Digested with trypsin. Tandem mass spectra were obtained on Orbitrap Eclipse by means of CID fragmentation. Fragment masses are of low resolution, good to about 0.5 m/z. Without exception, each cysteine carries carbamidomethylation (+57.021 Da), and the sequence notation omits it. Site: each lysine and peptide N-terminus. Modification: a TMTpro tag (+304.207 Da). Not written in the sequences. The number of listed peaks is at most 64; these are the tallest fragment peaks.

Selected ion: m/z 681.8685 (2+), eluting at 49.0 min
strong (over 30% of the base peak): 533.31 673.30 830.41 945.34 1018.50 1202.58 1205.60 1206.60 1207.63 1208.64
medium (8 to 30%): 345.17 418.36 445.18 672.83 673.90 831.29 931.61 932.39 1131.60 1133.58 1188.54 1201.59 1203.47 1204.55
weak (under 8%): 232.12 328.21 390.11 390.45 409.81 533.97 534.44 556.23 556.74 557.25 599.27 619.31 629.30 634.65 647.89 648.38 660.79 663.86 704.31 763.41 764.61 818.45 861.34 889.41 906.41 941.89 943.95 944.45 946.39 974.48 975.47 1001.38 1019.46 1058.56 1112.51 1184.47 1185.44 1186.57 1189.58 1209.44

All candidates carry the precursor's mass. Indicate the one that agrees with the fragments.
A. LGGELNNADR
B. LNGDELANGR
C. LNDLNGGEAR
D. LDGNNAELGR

LDGNNAELGR, listed as D. Ion matches (b and y): 5 for A, 8 for B, 5 for C and 12 for D.

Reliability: 99%
Labelled peaks: 232.12 y2, 328.21 y3-NH3, 345.17 y3, 418.36 b1, 533.31 b2, 672.83 p-H2O^2+, 704.31 b4, 818.45 b5, 830.41 y8, 831.29 y8 isotope, 889.41 b6, 945.34 y9, 946.39 y9 isotope, 1001.38 b7-NH3, 1018.50 b7, 1019.46 b7 isotope, 1131.60 b8, 1188.54 b9, 1189.58 b9 isotope